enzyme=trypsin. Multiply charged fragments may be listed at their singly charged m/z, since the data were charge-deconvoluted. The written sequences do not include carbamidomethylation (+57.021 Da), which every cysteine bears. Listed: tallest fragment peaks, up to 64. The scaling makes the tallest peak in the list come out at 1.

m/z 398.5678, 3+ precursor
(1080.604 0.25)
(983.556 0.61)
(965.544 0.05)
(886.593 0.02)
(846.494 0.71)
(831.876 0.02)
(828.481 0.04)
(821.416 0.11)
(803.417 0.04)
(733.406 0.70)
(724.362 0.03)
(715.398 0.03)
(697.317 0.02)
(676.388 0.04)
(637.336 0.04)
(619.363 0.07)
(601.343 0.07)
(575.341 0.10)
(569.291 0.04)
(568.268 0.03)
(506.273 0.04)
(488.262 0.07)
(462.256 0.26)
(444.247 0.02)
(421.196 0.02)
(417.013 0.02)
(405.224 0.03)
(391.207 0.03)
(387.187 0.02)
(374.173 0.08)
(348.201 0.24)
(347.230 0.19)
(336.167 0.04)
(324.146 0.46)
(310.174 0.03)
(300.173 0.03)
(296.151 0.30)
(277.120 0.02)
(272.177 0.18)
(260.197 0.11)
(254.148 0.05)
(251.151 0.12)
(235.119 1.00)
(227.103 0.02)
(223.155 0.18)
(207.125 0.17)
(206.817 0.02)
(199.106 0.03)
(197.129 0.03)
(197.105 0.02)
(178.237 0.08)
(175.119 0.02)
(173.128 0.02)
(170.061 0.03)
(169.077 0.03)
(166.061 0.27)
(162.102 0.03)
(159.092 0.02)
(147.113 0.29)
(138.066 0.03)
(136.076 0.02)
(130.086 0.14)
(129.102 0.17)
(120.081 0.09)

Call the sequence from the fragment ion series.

With m/z 398.5678 and charge 3+, the precursor has a neutral mass of 1192.682 Da.

y ladder, starting at 19.018 for water plus a proton, read from the C-terminus:
y1 147.113: +128.095 = K
y2 260.197: +113.084 = L/I
y3 347.230: +87.033 = S
y4 462.256: +115.026 = D
y5 575.341: +113.085 = L/I
y6 676.388: +101.047 = T
y7 733.406: +57.018 = G
y8 846.494: +113.088 = L/I
y9 983.556: +137.062 = H
y10 1080.604: +97.048 = P
Intact peptide (MH+) less the final y ion: 113.08 = L/I

b ladder, starting at 1.007 for a proton, read from the N-terminus:
b ion 348.201: +347.194 = an unread stretch
b ion 619.363: +271.162 = an unread stretch

With a calculated mass of 1192.682 Da, IPHIGTLDSLK is the matched peptide. The mass differences alone cannot distinguish L from I.

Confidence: confident
Assigned peaks: y(1)-H2O at 129.10, y(1)-NH3 at 130.09, y(1) at 147.11, int(PH-CO) at 207.13, int(HI-CO) at 223.16, int(PH) at 235.12, int(HI) at 251.15, y(2) at 260.20, y(3) at 347.23, b(3) at 348.20, int(GTLD) at 387.19, int(PHIG) at 405.22, y(4)-H2O at 444.25, y(4) at 462.26, int(PHIGT) at 506.27, y(5) at 575.34, b(6)-H2O at 601.34, b(6) at 619.36, y(6) at 676.39, y(7)-H2O at 715.40, y(7) at 733.41, y(8)-H2O at 828.48, y(8) at 846.49, y(9)-H2O at 965.54, y(9) at 983.56, y(10) at 1080.60